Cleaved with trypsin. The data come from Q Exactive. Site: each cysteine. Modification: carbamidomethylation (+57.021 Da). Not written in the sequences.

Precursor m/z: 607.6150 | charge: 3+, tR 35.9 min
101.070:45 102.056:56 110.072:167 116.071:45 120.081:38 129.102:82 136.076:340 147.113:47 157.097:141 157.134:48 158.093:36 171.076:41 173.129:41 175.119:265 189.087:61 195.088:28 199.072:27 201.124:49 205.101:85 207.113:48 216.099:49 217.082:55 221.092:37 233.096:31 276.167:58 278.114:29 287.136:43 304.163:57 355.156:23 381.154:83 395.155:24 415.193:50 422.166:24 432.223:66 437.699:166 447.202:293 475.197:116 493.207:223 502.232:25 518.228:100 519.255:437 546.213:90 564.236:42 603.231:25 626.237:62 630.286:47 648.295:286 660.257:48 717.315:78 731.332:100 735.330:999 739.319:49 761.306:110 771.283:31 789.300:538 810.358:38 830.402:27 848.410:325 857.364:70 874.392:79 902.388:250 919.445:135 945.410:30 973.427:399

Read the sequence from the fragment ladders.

The precursor sits at m/z 607.6150 with charge 3+, so the neutral mass is 1819.823 Da.

y-ion ladder, read starting at the C-terminus, from H2O plus a proton (19.018):
y1 175.119: +156.101 = R
y2 304.163: +129.044 = E
y3 432.223: +128.060 = Q
y4 519.255: +87.032 = S
y5 648.295: +129.040 = E
y6 735.330: +87.035 = S
y7 848.410: +113.080 = L/I
y8 919.445: +71.035 = A
Step from the final y ion to the whole peptide (MH+): 901.39 = a gap (residues unknown)

b series, read from the N-terminus, beginning at a proton (1.007):
b2 221.092: +220.085 = possibly G + Y
b3 278.114: +57.022 = G
b5 546.213: +268.099 = possibly H + M
b6 603.231: +57.018 = G
b7 660.257: +57.026 = G
b8 789.300: +129.043 = E
b9 902.388: +113.088 = L/I
b10 973.427: +71.039 = A

These steps get as far as [220.085 Da]G[268.099 Da]GGELALSESQER, leaving the gaps open. L stands for leucine or isoleucine, which have the same mass.

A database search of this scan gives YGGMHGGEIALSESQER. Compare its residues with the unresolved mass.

220.085: YG, 220.085 by calculation
268.099: MH, 268.099 by calculation
Total: 1819.816 Da calculated, 1819.823 Da from the precursor.

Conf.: 99%
Peak assignments: 735.330 = y6+; 789.300 = b8+; 519.255 = y4+; 973.427 = b10+; 136.076 = imm(Y); 848.410 = y7+; 648.295 = y5+; 175.119 = y1+; 902.388 = b9+; 110.072 = imm(H); 919.445 = y8+; 761.306 = a8+; 546.213 = b5+; 381.154 = internal-HGGE; 874.392 = a9+; 717.315 = y6-H2O+; 432.223 = y3+; 189.087 = internal-SE-CO; 304.163 = y2+; 102.056 = imm(E); 217.082 = internal-SE; 415.193 = y3-NH3+; 201.124 = internal-LS; 216.099 = internal-SQ; 660.257 = b7+; 630.286 = y5-H2O+; 101.070 = imm(Q); 287.136 = y2-NH3+; 173.129 = internal-LS-CO; 221.092 = b2+; 158.093 = y1-NH3+; 771.283 = b8-H2O+; 278.114 = b3+; 195.088 = internal-HG; 830.402 = y7-H2O+; 199.072 = internal-SE-H2O; 603.231 = b6+; 502.232 = y4-NH3+; 395.155 = b8++